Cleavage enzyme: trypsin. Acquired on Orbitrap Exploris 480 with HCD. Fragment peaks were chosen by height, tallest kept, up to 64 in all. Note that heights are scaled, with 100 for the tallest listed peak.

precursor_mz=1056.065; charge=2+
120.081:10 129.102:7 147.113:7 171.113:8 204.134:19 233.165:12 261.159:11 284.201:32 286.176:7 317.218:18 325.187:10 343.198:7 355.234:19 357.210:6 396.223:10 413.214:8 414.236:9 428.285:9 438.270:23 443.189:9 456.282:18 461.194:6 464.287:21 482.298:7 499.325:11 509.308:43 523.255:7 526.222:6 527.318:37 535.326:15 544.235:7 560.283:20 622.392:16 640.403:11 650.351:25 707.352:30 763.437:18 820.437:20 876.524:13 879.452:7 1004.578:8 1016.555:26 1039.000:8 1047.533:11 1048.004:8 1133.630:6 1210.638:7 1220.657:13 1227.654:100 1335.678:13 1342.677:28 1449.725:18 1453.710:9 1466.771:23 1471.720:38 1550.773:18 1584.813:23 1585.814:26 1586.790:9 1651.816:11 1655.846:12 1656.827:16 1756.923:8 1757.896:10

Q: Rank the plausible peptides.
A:
#1 GLLATAIEDPNPVLFFEHK (very strong, 99%)

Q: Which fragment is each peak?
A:
147.113 → y1
413.214 → y3
560.283 → y4
707.352 → y5
820.437 → y6
1016.555 → y8
1227.654 → y10
1342.677 → y11
1471.720 → y12
1584.813 → y13
1655.846 → y14
171.113 → b2
284.201 → b3
355.234 → b4
456.282 → b5
527.318 → b6
640.403 → b7
129.102 → y1-H2O
1210.638 → y10-NH3
1453.710 → y12-H2O
438.270 → b5-H2O
509.308 → b6-H2O
622.392 → b7-H2O
428.285 → a5
499.325 → a6
233.165 → int LF-CO
261.159 → int LF
286.176 → int LAT
120.081 → immonium F
1585.814 → y13 iso1

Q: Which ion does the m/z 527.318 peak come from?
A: The m/z 527.318 peak is b6, meaning the first 6 residues (GLLATA), charge 1+.

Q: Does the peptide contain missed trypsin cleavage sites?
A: It has none.